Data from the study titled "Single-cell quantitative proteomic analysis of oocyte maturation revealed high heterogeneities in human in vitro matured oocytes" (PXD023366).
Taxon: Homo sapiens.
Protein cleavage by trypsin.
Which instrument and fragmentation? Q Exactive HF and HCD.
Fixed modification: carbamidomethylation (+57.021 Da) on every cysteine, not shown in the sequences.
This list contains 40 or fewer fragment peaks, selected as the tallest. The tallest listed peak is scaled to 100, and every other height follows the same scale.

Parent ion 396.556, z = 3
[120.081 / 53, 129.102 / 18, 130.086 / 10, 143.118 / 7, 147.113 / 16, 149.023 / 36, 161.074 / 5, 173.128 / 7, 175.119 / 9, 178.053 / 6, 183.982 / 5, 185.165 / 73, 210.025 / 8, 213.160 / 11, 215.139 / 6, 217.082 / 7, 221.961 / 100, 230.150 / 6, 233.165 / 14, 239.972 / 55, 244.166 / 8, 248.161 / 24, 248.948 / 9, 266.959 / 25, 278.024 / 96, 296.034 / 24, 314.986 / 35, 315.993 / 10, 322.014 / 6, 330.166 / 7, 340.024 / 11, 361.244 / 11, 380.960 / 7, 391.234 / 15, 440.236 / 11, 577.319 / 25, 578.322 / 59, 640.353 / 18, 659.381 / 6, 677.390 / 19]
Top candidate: FLSSLSIHQR, 90%
Modified residues: none
Molecular formula: C53H86N16O15
Theoretical neutral mass: 1186.6459 Da
Backbone bonds with an ion: 3 of 9
Neutral mass: 1186.646 Da
Order not shown by the fragments: F1-L5, S6-I7, H8-Q9
What each peak is: 120.081 [imm. F], 175.119 [y1], 233.165 [a2], 440.236 [y3], 640.353 [y5]